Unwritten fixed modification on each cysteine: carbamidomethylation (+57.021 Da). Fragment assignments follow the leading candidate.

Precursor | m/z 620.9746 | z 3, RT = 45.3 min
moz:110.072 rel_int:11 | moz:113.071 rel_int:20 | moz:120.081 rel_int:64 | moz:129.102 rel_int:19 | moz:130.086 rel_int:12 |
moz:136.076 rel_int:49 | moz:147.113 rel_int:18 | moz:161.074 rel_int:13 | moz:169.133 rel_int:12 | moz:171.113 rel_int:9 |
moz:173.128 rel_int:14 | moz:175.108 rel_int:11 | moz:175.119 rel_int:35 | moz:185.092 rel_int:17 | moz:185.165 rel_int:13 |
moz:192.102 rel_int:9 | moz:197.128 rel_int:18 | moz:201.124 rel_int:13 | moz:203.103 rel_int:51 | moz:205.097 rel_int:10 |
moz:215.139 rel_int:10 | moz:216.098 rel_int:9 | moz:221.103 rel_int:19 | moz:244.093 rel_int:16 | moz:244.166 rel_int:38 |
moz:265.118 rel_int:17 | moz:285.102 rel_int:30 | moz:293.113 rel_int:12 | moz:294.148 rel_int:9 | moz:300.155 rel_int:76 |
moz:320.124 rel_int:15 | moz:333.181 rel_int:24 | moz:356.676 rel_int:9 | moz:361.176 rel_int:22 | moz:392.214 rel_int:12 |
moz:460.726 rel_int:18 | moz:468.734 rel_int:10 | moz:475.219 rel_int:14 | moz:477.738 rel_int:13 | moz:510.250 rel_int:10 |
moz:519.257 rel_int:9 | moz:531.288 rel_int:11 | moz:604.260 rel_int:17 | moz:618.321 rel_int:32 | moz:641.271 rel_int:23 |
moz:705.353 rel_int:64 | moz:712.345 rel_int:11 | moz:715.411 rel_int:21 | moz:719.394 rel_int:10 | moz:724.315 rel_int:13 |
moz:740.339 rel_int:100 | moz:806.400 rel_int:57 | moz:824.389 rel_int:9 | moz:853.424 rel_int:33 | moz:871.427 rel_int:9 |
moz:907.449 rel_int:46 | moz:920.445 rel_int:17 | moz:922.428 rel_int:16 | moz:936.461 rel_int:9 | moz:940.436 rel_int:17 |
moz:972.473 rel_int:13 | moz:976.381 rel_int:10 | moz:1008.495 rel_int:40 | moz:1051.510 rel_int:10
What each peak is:
| m/z | ion |
|---|---|
| 175.119 | y1 |
| 531.288 | y4 |
| 618.321 | y5 |
| 705.353 | y6 |
| 806.400 | y7 |
| 907.449 | y8 |
| 1008.495 | y9 |
| 285.102 | b2 |
| 641.271 | b6 |
| 740.339 | b7 |
| 853.424 | b8 |
| 477.738 | b9^2+ |
| 221.103 | b2-CH4SO |
| 936.461 | b9-H2O |
| 468.734 | b9-H2O^2+ |
| 519.257 | b10-H2O^2+ |
| 712.345 | a7 |
| 300.155 | int PTT |
| 110.072 | H immonium |
Candidates: {"M[Oxidation]HPTTGVITTTSSQLDR": "confident"}
Mods: oxidation on M1 | Calculated mass: 1859.9047 Da | Mass error: -1.5 ppm | Intensity explained: 45% | Bond coverage: 10 of 16 | Organism: Homo sapiens

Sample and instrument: organism=Homo sapiens. Recorded for this sample: material: saliva; clinical group: healthy; fraction: 1. Fragmentation was carried out by HCD.